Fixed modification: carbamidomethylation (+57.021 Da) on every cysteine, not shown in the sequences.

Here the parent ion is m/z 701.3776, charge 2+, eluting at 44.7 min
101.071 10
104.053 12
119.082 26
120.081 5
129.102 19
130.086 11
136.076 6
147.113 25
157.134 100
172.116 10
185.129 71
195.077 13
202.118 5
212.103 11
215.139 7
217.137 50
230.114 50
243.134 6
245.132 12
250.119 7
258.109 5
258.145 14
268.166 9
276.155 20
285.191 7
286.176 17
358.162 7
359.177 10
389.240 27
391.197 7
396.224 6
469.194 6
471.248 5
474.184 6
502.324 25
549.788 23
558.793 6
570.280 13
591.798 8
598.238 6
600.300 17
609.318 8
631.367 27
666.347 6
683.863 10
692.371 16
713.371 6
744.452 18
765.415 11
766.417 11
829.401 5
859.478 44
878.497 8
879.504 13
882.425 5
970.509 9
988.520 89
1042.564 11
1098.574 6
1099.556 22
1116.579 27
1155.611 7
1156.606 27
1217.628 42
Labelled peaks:
| m/z | ion |
|---|---|
| 101.071 | Q immonium |
| 129.102 | y1-18 |
| 130.086 | y1-17 |
| 147.113 | y1 |
| 157.134 | a2 |
| 185.129 | b2 |
| 202.118 | int. TQ-28 |
| 212.103 | int. TQ-18 |
| 215.139 | int. LT |
| 230.114 | int. TQ |
| 243.134 | int. IE |
| 258.109 | int. QE |
| 258.145 | y2-18 |
| 268.166 | b3-18 |
| 276.155 | y2 |
| 286.176 | b3 |
| 358.162 | int. EDI |
| 389.240 | y3 |
| 396.224 | b4-18 |
| 471.248 | int. DIEL |
| 474.184 | int. TQED |
| 502.324 | y4 |
| 549.788 | y9-18^2 |
| 558.793 | y9^2 |
| 609.318 | y10^2 |
| 631.367 | y5 |
| 692.371 | parent-18^2 |
| 744.452 | y6 |
| 859.478 | y7 |
| 882.425 | b8-18 |
| 970.509 | y8-18 |
| 988.520 | y8 |
| 1098.574 | y9-18 |
| 1099.556 | y9-17 |
| 1116.579 | y9 |
| 1217.628 | y10 |
Sequences that fit:
  ALTQEDIELLEK (0.99)
Modifications: none
Elemental formula: C61H104N14O23
Theoretical neutral mass: 1400.7399 Da
Precursor mass error: +0.5 ppm
Backbone bonds with an ion: 10 of 11
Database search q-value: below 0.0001
Protein match: Threonine--tRNA ligase (thrS, Q7N3P6)
Measured neutral mass: 1400.741 Da
Order taken from the database: A1-L2
Apparently also in the isolation window: MINYLVDEFKK, 2+, precursor 700.37. Ions: b2 245.132, b3 359.177, y5 666.347, y6 765.415, y7 878.497, y9 1155.611

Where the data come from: Sample origin: Photorhabdus laumondii. Proteolysis was carried out with trypsin. The measurements were made on Q Exactive.